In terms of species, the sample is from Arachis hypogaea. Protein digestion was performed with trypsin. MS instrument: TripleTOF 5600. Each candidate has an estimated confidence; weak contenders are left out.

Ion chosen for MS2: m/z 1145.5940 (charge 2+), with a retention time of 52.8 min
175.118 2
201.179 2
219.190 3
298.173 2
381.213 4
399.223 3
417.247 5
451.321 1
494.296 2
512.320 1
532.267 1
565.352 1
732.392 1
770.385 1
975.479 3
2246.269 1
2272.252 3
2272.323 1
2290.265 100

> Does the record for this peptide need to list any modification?
Yes, the following: acetylation on the N-terminus and an iTRAQ 8-plex tag on K9.

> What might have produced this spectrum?
(ac)-AAITLEEIK(itraq8)NETVDLER
Est. probability: 99%

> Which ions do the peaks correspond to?
y3: 417.247
b4-18: 381.213
y8: 975.479
b4: 399.223
y1: 175.118
b5-18: 494.296
b3: 298.173
y4: 532.267
b7: 770.385
y6: 732.392

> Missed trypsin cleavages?
No cut occurred after K9, so the count is 1.